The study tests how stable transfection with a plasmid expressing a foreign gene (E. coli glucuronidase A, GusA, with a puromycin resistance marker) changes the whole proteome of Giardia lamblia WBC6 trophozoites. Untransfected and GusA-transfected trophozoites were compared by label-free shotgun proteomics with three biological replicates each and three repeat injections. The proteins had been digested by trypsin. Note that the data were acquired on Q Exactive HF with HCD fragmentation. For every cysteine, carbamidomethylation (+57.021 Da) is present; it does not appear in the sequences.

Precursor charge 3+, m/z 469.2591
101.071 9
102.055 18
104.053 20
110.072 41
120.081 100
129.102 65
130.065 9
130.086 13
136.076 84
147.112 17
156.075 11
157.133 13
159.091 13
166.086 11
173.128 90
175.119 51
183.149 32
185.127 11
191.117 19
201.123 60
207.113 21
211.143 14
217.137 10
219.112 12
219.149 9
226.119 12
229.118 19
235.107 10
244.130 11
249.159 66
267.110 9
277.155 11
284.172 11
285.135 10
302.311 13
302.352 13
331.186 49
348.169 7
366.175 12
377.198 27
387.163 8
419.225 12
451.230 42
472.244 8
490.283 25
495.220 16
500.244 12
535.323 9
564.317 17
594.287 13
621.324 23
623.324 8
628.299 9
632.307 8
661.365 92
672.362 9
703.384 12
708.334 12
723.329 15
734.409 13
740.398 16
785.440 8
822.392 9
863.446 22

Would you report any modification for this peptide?
No modifications to list.

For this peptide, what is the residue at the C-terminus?
Arginine, i.e. R.

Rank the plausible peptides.
SLVDKEIMIMAR (prob. 0.90)

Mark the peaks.
175.119 is y1, 377.198 is y3, 490.283 is y4, 621.324 is y5, 734.409 is y6, 863.446 is y7, 201.123 is b2, 672.362 is b6, 785.440 is b7, 173.128 is a2, 703.384 is p²⁺, 472.244 is VDKE internal, 102.055 is immonium E, 104.053 is immonium M

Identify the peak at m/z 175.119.
Ion y1 is the peak at m/z 175.119: the last residue (R), charge 1+.

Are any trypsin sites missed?
The peptide has 1, after K5.

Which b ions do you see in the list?
b2, b6 and b7.